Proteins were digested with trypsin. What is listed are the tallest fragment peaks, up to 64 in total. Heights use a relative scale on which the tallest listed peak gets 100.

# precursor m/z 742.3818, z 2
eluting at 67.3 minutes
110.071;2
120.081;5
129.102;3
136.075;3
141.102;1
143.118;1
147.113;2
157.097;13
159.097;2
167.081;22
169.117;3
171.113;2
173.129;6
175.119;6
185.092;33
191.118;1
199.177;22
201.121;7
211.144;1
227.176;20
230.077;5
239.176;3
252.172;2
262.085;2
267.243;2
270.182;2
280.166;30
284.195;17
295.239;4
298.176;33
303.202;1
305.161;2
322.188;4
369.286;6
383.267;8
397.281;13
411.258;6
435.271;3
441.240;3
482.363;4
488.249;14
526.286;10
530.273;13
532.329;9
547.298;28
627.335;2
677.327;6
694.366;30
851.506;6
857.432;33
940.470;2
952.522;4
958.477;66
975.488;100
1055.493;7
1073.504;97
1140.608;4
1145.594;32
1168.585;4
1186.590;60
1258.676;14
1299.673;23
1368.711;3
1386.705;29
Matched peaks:
120.081 → immonium F
136.075 → immonium Y
157.097 → a2
167.081 → b2-H2O
173.129 → SL-CO internal
175.119 → y1
185.092 → b2
201.121 → SL internal
227.176 → LL internal
270.182 → a3
280.166 → b3-H2O
298.176 → b3
305.161 → y2-NH3
322.188 → y2
383.267 → a4
411.258 → b4
526.286 → b5
530.273 → y4-NH3
547.298 → y4
627.335 → b6
694.366 → y5
857.432 → y6
940.470 → y7-H2O
958.477 → y7
1055.493 → y8-H2O
1073.504 → y8
1168.585 → y9-H2O
1186.590 → y9
1299.673 → y10
1386.705 → y11
Suggested sequence: PSLLDTYFPQFR (prob. 99%)
Formula: C71H102N16O19
Theoretical neutral mass: 1482.7507 Da
Precursor error: -1.1 ppm
Share of listed intensity explained: 67%
Backbone bonds with an ion: 10 of 11
Neutral mass: 1482.749 Da
Cleavage: one end was not made by the enzyme
Order not fixed by the main ion series: P9-Q10